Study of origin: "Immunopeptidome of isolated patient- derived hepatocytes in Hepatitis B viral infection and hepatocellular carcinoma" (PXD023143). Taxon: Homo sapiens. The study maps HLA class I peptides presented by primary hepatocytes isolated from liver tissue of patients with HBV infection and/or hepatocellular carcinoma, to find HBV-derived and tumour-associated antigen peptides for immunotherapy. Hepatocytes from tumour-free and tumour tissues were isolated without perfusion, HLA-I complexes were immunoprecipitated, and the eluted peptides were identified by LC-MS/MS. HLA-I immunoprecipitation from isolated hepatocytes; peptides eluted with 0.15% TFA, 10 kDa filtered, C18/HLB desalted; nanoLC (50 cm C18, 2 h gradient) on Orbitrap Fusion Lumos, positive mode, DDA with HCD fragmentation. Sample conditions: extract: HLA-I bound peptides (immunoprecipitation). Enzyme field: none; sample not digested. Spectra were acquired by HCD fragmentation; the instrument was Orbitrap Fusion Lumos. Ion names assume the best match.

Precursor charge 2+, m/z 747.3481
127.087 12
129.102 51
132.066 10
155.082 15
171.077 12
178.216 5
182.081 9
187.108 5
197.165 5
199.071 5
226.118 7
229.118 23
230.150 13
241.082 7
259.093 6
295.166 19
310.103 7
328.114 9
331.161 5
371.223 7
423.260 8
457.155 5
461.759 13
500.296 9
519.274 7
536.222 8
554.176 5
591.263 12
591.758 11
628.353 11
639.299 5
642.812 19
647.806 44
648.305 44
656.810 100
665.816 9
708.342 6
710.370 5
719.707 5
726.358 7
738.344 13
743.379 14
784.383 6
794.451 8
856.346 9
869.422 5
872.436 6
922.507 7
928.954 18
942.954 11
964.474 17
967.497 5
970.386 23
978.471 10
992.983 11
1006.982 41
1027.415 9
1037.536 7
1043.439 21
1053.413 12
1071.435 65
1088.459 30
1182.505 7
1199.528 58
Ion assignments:
y1 +Y	182.081
y2 +L	295.166
y3 +K	423.260
y6 +RNT	794.451
y7 +Q	922.507
y7++	461.759
y8 +D	1037.536
y8++	519.274
b2 +(-17.03)-QS	199.071
b3 +E	328.114
b4 +E	457.155
b7 +DQR	856.346
b8 +N	970.386
b9 +T	1071.435
b9++	536.222
b10 +K	1199.528
b11++ +L	656.810
b3-H2O	310.103
b5-H2O	554.176
b9-H2O	1053.413
b10-NH3	1182.505
b10-H2O++	591.263
b10-NH3++	591.758
b11-H2O++	647.806
a2	171.077
a9	1043.439
precursor-H2O++	738.344
internal TK	230.150
internal EE-H2O	241.082
internal EE	259.093
internal RNTK	500.296
b11-H2O++ M+1	648.305
Top candidate: (-17.03)-QSEEDQRNTKLY (prob. 0.99)
Modifications: cyclisation to pyroglutamate on the N-terminus | Calculated mass: 1492.6794 Da | Intensity explained: 59% | Cleavages seen: 10 of 11 | Protein's organism: Homo sapiens | Neutral mass: 1492.682 Da | Order not fixed by the main ion series: Q1-S2